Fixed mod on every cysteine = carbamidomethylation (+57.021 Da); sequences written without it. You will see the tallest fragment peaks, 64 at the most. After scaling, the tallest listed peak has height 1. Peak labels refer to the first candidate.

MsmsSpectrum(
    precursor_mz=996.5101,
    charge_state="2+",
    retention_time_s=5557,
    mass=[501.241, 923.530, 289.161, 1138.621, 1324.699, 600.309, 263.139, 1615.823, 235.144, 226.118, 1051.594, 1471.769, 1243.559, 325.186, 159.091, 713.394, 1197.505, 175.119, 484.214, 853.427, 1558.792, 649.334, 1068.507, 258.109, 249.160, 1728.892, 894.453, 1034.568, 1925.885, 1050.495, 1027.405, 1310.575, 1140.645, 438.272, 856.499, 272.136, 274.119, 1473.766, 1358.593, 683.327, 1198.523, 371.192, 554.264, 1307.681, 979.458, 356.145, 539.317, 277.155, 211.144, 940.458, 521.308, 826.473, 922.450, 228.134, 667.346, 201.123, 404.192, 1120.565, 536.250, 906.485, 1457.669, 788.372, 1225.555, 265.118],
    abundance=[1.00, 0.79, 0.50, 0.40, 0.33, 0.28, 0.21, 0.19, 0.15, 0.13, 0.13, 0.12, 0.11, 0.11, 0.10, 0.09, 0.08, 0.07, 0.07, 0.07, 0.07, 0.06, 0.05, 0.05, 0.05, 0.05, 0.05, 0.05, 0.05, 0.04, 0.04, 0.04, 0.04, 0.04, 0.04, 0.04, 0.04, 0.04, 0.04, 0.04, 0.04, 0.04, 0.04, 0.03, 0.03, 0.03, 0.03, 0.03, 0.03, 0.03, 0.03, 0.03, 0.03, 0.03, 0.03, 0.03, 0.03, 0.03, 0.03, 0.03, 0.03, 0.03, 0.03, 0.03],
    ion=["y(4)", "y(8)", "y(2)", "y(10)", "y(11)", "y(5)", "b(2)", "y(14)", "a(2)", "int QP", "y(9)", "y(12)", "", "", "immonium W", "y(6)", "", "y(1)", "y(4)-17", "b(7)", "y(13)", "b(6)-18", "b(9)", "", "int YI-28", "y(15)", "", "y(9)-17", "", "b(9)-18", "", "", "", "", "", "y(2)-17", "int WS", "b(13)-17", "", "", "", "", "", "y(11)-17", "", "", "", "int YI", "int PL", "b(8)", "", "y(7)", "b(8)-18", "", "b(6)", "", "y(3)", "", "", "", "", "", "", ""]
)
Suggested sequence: VYIGSFWSQPLLVPDNR isolated at M+1 - 0.90
Elemental formula: C94H139N23O25
Calculated mass: 1990.0312 Da
Species: Homo sapiens

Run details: Biological source: Homo sapiens. Experimental condition: material: lung tissue; clinical group: lung adenocarcinoma tumor; method: nanoLC-MS/MS, Q Exactive Plus, data-dependent, label-free. The protease here was trypsin. Precursor fragmentation: HCD.